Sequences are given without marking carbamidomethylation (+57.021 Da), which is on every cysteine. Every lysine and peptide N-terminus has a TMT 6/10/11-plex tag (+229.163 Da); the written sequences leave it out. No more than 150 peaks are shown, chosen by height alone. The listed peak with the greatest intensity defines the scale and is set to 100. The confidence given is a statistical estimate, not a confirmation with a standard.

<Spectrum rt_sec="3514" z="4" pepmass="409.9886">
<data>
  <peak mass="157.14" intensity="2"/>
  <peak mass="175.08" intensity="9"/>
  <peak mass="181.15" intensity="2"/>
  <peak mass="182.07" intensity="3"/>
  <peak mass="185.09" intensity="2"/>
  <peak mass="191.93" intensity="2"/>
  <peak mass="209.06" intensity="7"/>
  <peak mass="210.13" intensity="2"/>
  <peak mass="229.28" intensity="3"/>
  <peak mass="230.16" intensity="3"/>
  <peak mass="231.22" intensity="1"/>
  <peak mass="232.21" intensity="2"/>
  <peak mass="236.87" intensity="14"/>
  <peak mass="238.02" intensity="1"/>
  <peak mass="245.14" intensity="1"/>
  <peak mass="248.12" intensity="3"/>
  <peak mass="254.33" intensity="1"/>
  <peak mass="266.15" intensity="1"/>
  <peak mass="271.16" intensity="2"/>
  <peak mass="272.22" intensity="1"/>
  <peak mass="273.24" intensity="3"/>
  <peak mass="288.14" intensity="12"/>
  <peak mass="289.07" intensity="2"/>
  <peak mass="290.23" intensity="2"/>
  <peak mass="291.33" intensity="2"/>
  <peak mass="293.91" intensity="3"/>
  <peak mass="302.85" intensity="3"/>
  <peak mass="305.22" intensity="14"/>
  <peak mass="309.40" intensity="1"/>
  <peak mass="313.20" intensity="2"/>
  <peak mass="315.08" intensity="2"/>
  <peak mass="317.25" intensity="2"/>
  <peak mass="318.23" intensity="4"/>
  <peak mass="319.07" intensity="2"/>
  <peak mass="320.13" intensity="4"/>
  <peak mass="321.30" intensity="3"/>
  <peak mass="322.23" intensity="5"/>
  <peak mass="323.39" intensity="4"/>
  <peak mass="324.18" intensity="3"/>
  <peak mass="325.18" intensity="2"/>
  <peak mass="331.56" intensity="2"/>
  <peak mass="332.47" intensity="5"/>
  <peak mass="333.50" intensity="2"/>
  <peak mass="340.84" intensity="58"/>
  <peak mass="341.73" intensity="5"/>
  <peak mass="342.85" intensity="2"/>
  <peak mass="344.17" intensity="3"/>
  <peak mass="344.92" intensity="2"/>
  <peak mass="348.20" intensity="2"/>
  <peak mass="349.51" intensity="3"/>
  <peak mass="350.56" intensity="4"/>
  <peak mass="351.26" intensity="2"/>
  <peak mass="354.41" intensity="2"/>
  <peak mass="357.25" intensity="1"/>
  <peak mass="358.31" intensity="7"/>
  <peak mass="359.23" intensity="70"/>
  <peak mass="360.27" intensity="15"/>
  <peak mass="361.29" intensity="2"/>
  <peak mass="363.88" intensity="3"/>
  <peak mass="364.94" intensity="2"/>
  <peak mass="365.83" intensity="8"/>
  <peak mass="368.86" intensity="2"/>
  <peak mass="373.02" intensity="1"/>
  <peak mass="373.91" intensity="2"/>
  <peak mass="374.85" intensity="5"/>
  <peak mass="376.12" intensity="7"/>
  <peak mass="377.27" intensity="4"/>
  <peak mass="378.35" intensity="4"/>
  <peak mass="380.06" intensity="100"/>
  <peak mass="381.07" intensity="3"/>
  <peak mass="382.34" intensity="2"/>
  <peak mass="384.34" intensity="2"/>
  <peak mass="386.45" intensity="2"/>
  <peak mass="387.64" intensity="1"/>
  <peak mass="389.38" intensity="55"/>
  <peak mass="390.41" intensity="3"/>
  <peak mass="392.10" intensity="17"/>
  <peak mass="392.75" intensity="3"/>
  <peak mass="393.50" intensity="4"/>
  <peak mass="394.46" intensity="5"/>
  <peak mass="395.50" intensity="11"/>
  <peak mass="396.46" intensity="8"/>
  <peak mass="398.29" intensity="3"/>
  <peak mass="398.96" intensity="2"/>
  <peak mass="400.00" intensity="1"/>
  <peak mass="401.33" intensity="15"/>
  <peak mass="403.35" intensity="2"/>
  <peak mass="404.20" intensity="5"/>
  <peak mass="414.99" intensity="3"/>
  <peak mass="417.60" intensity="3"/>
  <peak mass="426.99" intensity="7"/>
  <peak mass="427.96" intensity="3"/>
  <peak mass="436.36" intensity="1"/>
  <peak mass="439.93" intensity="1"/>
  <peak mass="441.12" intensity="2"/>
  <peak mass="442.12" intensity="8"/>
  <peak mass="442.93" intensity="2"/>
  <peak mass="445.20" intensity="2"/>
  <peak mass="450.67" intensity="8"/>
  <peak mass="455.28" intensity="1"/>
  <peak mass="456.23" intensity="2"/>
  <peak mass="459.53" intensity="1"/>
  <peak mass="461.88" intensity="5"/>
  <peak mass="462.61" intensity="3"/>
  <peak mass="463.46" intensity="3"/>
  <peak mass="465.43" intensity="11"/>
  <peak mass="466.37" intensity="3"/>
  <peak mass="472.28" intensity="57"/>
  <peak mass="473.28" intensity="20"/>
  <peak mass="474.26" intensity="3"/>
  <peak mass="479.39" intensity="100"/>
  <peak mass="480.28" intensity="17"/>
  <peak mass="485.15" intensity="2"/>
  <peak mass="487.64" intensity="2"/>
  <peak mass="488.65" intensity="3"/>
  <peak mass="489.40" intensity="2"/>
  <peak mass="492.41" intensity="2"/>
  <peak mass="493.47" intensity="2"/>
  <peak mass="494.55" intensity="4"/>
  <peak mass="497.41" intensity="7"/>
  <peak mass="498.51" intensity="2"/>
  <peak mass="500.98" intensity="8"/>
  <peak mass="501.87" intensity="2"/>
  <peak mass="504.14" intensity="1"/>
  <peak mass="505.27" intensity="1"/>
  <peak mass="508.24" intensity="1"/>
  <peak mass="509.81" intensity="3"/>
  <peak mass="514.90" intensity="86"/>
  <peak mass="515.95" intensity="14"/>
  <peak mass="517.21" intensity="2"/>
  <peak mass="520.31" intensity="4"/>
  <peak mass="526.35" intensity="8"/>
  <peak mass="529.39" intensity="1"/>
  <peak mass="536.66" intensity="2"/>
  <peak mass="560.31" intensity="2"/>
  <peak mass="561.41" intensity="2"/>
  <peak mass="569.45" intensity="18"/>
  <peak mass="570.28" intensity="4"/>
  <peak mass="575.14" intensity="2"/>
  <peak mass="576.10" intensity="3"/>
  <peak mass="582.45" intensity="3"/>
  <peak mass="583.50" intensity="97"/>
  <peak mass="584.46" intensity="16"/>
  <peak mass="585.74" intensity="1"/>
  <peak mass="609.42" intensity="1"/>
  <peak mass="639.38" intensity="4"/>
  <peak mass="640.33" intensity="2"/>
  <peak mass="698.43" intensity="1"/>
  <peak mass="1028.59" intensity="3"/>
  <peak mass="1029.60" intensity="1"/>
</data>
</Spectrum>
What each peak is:
175.08: y1
288.14: y2
359.23: y3
472.28: y4
236.87: y4(2+)
305.22: y5(2+)
340.84: y6(2+)
526.35: y9(2+)
479.39: b6(2+)
1028.59: b7
514.90: b7(2+)
583.50: b8(2+)
389.38: b8(3+)
450.67: b10(3+)
360.27: y3+i
473.28: y4+i
1029.60: b7+i
Peptide call: AREEIEAHIALR - very strong
PTMs: only the fixed ones
Precursor mass error: -0.4 ppm
Matched intensity: 53%
Cleavages seen: 7 of 11
From protein: RNA-binding protein MEX3B (MEX3B, Q6ZN04)
Residues: 217-228
Order taken from the database: A1-E3, E4-E6

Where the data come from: The sample derives from Homo sapiens. Experimental condition: strain: SH-SY5Y; material: cell lysate; extract: streptavidin enrichment of probe-labelled proteins. Peptides were produced with trypsin as the protease. Spectra were recorded on Orbitrap Fusion Lumos using CID fragmentation. Fragment masses are of low resolution, good to about 0.5 m/z.